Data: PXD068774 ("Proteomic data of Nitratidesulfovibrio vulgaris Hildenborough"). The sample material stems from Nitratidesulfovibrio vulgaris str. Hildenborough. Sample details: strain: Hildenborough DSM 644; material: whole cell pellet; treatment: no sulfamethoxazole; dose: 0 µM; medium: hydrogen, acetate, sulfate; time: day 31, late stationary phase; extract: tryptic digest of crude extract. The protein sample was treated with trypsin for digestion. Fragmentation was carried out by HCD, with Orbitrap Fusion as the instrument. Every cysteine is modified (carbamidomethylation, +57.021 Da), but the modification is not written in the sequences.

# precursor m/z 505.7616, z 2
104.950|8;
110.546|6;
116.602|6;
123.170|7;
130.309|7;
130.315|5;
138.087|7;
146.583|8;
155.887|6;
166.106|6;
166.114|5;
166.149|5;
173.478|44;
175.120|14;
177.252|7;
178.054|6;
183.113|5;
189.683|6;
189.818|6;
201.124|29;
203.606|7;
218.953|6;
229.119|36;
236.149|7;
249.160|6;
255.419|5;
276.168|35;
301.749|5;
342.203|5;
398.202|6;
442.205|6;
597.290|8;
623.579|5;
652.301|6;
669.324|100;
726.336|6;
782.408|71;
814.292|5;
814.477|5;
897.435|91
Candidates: {"IDIYTETR": 0.99}
Mods: none
Calculated mass: 1009.5080 Da
Precursor error: +0.6 ppm
Matched intensity: 63%
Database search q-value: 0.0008
Protein: Transcription termination/antitermination protein NusA (nusA, Q72EQ9)
Position in protein: 339-346
Species: Nitratidesulfovibrio vulgaris
Residues whose order the peaks leave open: Y4-E6
Explained peaks:
104.950|8 ?;
110.546|6 ?;
116.602|6 ?;
123.170|7 ?;
130.309|7 ?;
130.315|5 ?;
138.087|7 ?;
146.583|8 ?;
155.887|6 ?;
166.106|6 ?;
166.114|5 ?;
166.149|5 ?;
173.478|44 ?;
175.120|14 y1;
177.252|7 ?;
178.054|6 ?;
183.113|5 ?;
189.683|6 ?;
189.818|6 ?;
201.124|29 a2;
203.606|7 ?;
218.953|6 ?;
229.119|36 b2;
236.149|7 ?;
249.160|6 ?;
255.419|5 ?;
276.168|35 y2;
301.749|5 ?;
342.203|5 b3;
398.202|6 ?;
442.205|6 ?;
597.290|8 ?;
623.579|5 ?;
652.301|6 y5-NH3;
669.324|100 y5;
726.336|6 ?;
782.408|71 y6;
814.292|5 ?;
814.477|5 ?;
897.435|91 y7